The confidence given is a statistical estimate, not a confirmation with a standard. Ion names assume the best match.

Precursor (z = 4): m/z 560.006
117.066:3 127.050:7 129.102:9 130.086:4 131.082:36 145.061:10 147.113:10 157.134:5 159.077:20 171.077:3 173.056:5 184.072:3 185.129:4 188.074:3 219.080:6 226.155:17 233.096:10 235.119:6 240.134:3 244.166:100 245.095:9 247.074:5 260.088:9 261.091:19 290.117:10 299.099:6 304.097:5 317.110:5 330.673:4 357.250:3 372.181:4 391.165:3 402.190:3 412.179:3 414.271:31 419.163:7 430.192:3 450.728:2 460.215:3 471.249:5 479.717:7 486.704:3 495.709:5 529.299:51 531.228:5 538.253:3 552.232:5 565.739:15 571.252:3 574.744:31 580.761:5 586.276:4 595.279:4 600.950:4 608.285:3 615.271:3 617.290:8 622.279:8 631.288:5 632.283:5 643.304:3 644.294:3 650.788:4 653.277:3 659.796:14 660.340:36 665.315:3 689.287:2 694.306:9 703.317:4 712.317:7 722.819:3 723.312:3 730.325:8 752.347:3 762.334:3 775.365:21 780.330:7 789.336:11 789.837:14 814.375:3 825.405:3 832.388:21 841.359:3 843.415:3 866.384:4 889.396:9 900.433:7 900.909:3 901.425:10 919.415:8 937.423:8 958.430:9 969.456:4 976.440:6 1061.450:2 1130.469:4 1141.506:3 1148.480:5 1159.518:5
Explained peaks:
- internal-GS-CO, 117.066
- internal-GS-H2O, 127.050
- y1-H2O, 129.102
- y1-NH3, 130.086
- a2, 131.082
- internal-GS, 145.061
- y1, 147.113
- b2, 159.077
- internal-N[+0.9840]G, 173.056
- internal-DM-CO, 219.080
- y2-H2O, 226.155
- internal-ME-CO, 233.096
- internal-PH, 235.119
- y2, 244.166
- internal-DM, 247.074
- internal-N[+0.9840]GS, 260.088
- internal-ME, 261.091
- b3, 290.117
- internal-GDM, 304.097
- internal-GSGD, 317.110
- y6(2+), 330.673
- y3, 357.250
- internal-PHH, 372.181
- a4, 391.165
- y4, 414.271
- b4, 419.163
- y9(2+), 460.215
- internal-PHHV, 471.249
- y10-H2O(2+), 479.717
- y5, 529.299
- b10(2+), 531.228
- b11-H2O(2+), 565.739
- b11(2+), 574.744
- internal-PHHVN[+0.9840], 586.276
- y13-H2O(2+), 608.285
- y13(2+), 617.290
- b12-H2O(2+), 622.279
- b12(2+), 631.288
- b13-H2O(2+), 650.788
- b6, 653.277
- b13(2+), 659.796
- y6, 660.340
- b14-H2O(2+), 694.306
- b14(2+), 703.317
- b15-H2O(2+), 722.819
- b15-NH3(2+), 723.312
- y7, 775.365
- b16-H2O(2+), 780.330
- b16(2+), 789.336
- b16(2+) iso1, 789.837
- y8-H2O, 814.375
- y8, 832.388
- b8, 889.396
- y9, 919.415
- y10-H2O, 958.430
- y10, 976.440
- b10, 1061.450
- b11-H2O, 1130.469
- b11, 1148.480
Best hit: SAMEPHHVN[+0.9840]GSLGSGDMDGLPK (99%)
Formula: C92H145N27O34S2; Calculated monoisotopic mass: 2235.9889 Da; Explained intensity: 80%; Species: Homo sapiens; Order not shown by the fragments: S1-A2, P5-H6, H7-V8

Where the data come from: Derived from Homo sapiens. Fragmentation used: HCD.